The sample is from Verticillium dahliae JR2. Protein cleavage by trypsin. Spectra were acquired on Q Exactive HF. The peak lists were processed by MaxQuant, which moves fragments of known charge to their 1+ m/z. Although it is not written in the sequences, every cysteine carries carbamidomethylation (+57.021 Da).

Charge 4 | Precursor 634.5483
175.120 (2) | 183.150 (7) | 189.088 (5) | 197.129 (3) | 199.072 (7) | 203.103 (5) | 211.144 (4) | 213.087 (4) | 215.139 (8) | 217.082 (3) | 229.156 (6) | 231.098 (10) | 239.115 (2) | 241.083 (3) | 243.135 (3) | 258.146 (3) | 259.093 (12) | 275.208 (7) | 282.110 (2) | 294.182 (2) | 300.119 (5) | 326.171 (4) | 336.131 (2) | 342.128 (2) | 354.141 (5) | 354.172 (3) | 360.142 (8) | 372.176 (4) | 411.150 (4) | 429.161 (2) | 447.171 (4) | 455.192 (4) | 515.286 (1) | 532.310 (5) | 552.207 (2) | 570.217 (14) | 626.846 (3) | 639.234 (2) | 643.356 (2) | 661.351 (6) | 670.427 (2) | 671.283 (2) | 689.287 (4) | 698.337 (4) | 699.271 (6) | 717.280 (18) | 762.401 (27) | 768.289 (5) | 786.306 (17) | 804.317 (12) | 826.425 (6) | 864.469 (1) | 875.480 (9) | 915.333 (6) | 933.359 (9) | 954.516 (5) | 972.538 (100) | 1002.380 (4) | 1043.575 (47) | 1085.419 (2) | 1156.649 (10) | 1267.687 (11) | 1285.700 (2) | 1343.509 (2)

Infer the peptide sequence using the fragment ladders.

The precursor is at m/z 634.5483, its charge is 4+, and its neutral mass is 2534.164 Da.

y ladder (C-terminus first), start = water + proton (19.018):
y2 275.208: +256.190 = possibly K + K
y4 532.310: +257.102 = a gap that may be A + W, or C(+57.02) + P, or E + Q (this step gives no order)
y5 661.351: +129.041 = E
y6 762.401: +101.050 = T
y7 875.480: +113.079 = L/I
y8 972.538: +97.058 = P
y9 1043.575: +71.037 = A
y10 1156.649: +113.074 = L/I
y11 1285.700: +129.051 = E
Final y -> MH+: 1249.47 = a gap, not read here

b series | from N-terminus | start H+ (1.007):
b2 217.082: +216.075 = a gap that may be D + T, or E + S (this step gives no order)
b3 354.141: +137.059 = H
b4 455.192: +101.051 = T
b5 570.217: +115.025 = D
b6 717.280: +147.063 = F
b7 804.317: +87.037 = S
b8 933.359: +129.042 = E

Between the cleavages of b 933.359 and y 1285.700, by the precursor mass: 317.12 = a gap that may be M + W (this step gives no order)

Putting the steps together: <gap 216.075>HTDFSE<gap 317.12>ELAPLTE<gap 257.102><gap 256.190>. This is not a full sequence. Read L as L or I.

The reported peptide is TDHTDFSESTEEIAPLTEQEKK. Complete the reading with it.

The gap of 216.075 is TD, calculated 216.075.
The gap of 317.12 is STE, calculated 317.122.
The gap of 257.102 is QE, calculated 257.101.
The gap of 256.190 is KK, calculated 256.190.
Its calculated mass is 2534.166 Da, and the precursor gives 2534.164.

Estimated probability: 99%
Peak identities: 275.208 = y2, 532.310 = y4, 661.351 = y5, 762.401 = y6, 875.480 = y7, 972.538 = y8, 1043.575 = y9, 1156.649 = y10, 1285.700 = y11, 643.356 = y11(2+), 217.082 = b2, 354.141 = b3, 455.192 = b4, 570.217 = b5, 717.280 = b6, 804.317 = b7, 933.359 = b8, 515.286 = y4-NH3, 258.146 = y4-NH3(2+), 1267.687 = y11-H2O, 199.072 = b2-H2O, 336.131 = b3-H2O, 552.207 = b5-H2O, 699.271 = b6-H2O, 786.306 = b7-H2O, 1002.380 = b9-H2O, 189.088 = a2, 689.287 = a6, 183.150 = internal PL-CO, 197.129 = internal LT-H2O, 203.103 = internal TE-CO, 211.144 = internal PL, 213.087 = internal TE-H2O, 215.139 = internal LT, 231.098 = internal TE, 239.115 = internal HT, 241.083 = internal EE-H2O, 243.135 = internal EI, 259.093 = internal EE, 342.128 = internal TEE-H2O, 360.142 = internal TEE, 372.176 = internal EEI, 447.171 = internal ESTE, 698.337 = internal PLTEQE